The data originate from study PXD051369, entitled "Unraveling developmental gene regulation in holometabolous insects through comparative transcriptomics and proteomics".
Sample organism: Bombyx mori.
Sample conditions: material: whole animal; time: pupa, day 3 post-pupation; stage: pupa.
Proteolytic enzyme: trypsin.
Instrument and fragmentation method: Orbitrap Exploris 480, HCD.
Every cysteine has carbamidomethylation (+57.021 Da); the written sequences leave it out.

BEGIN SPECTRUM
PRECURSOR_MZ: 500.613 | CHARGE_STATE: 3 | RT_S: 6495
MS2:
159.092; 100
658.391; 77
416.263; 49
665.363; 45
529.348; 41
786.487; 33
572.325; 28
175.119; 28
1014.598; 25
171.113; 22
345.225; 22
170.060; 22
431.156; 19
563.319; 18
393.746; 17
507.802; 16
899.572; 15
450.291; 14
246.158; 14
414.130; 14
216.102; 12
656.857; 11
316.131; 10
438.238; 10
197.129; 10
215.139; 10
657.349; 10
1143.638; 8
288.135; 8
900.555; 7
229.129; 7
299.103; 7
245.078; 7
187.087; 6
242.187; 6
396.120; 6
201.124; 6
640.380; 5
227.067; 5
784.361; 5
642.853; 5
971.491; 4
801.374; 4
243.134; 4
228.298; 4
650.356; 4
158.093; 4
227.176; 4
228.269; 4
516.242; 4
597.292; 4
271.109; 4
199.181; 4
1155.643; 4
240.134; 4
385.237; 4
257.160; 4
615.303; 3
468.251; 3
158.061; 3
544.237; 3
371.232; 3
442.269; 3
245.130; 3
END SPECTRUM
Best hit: GLWEDLKELAVAR
Chance of being right: 99%
Mods: none
Elemental formula: C68H110N18O20
Share of listed intensity explained: 79%
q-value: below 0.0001
Observed mass: 1498.817 Da
Annotated peaks: [(159.092, "Imm-W"), (658.391, "y6"), (416.263, "y4"), (665.363, "y11++"), (529.348, "y5"), (786.487, "y7"), (572.325, "y10++"), (175.119, "y1"), (1014.598, "y9"), (171.113, "b2"), (345.225, "y3"), (431.156, "WED internal"), (563.319, "y10-H2O++"), (393.746, "y7++"), (507.802, "y9++"), (899.572, "y8"), (450.291, "y8++"), (246.158, "y2"), (656.857, "y11-NH3++"), (316.131, "WE internal"), (215.139, "EL-CO internal"), (1143.638, "y10"), (288.135, "WE-CO internal"), (229.129, "y2-NH3"), (245.078, "ED internal"), (242.187, "LK internal"), (640.380, "y6-H2O"), (227.067, "ED-H2O internal"), (971.491, "b8"), (243.134, "EL internal"), (158.093, "y1-NH3"), (385.237, "y7-NH3++"), (371.232, "LKE internal"), (442.269, "KELA internal")]